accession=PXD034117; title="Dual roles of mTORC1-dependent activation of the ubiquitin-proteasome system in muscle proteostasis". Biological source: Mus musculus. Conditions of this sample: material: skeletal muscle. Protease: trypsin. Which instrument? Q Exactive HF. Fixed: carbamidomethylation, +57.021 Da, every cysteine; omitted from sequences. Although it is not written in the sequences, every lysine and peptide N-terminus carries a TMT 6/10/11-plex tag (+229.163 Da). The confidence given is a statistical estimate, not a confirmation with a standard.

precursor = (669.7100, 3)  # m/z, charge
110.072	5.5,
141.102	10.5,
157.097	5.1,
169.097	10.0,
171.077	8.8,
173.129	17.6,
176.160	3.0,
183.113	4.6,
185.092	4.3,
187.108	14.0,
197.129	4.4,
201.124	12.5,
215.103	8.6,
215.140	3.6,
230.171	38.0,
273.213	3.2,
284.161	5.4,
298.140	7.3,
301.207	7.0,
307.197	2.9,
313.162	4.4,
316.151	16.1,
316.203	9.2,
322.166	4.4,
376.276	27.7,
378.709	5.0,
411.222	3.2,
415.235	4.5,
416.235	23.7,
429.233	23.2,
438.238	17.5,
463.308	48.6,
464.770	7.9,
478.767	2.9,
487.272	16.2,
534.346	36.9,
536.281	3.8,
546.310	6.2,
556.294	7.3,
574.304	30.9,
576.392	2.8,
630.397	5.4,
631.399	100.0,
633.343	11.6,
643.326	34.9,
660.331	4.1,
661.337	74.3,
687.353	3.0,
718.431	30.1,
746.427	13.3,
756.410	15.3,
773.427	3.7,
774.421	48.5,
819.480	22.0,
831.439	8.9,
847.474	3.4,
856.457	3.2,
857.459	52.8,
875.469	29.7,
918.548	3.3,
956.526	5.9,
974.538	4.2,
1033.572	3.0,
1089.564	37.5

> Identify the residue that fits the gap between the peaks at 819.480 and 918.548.
Spacing 99.068 -> valine (V), residue mass 99.068.

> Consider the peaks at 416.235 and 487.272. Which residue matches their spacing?
The observed gap, 71.037, agrees with the residue mass of alanine (A), 71.037.

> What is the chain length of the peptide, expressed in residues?
Residue count: 16.

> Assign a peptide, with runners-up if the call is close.
ADASSLTVDVTSPASK
Est. probability: 99%

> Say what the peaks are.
{"141.102": "internal PA-28", "157.097": "internal SP-28", "169.097": "internal PA", "173.129": "internal SL-28", "183.113": "internal SL-18", "185.092": "internal SP", "187.108": "internal VD-28", "197.129": "internal LT-18", "201.124": "internal SL", "215.103": "internal VD", "215.140": "internal LT", "230.171": "cleaved tag", "273.213": "a1", "298.140": "internal TVD-18", "301.207": "b1", "307.197": "y4-18(2+)", "316.151": "internal TVD", "316.203": "y4(2+)", "376.276": "y1", "416.235": "b2", "429.233": "internal LTVD", "463.308": "y2", "487.272": "b3", "534.346": "y3", "546.310": "a4", "556.294": "b4-18", "574.304": "b4", "631.399": "y4", "633.343": "a5", "643.326": "b5-18", "661.337": "b5", "718.431": "y5", "746.427": "a6", "756.410": "b6-18", "774.421": "b6", "819.480": "y6", "847.474": "a7", "857.459": "b7-18", "875.469": "b7", "918.548": "y7", "956.526": "b8-18", "974.538": "b8", "1033.572": "y8", "1089.564": "b9"}

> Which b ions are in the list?
b1, b2, b3, b4, b5, b6, b7, b8 and b9.